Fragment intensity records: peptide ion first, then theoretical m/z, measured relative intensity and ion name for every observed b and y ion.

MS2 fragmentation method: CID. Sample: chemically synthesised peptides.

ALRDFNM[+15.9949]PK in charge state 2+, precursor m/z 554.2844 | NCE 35
244.166[57] [y2]
456.257[71] [b4]
518.766[14] [y8^2]
652.312[43] [y5]
717.368[29] [b6]
767.339[14] [y6]
864.403[100] [b7]

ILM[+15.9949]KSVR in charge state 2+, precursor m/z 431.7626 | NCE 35
175.119[5] [y1]
227.175[21] [b2]
318.679[100] [y5^2]
361.219[32] [y3]
374.211[16] [b3]
375.221[89] [y6^2]
489.314[47] [y4]
636.350[74] [y5]
749.434[5] [y6]

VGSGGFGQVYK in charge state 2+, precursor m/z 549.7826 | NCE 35
157.097[2] [b2]
244.129[14] [b3]
301.151[6] [b4]
310.176[63] [y2]
358.172[8] [b5]
371.200[5] [y6^2]
399.711[2] [y7^2]
409.245[30] [y3]
428.222[4] [y8^2]
471.738[73] [y9^2]
500.248[35] [y10^2]
505.241[20] [b6]
537.303[10] [y4]
594.325[100] [y5]
690.321[12] [b8]
741.393[59] [y6]
789.389[34] [b9]
798.414[58] [y7]
855.436[64] [y8]
942.468[69] [y9]
952.452[28] [b10]
999.489[43] [y10]

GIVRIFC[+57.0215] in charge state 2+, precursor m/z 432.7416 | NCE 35
171.113[23] [b2]
179.048[48] [y1]
270.181[9] [b3]
326.117[44] [y2]
343.721[2] [b6^2]
347.689[11] [y5^2]
404.231[3] [y6^2]
426.282[13] [b4]
439.201[3] [y3]
539.366[44] [b5]
595.302[29] [y4]
686.435[88] [b6]
694.370[100] [y5]

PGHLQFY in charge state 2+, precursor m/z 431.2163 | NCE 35
182.081[53] [y1]
267.145[9] [b5^2]
292.140[16] [b3]
329.150[99] [y2]
340.679[37] [b6^2]
405.224[47] [b4]
457.208[18] [y3]
533.283[100] [b5]
570.292[5] [y4]
680.352[67] [b6]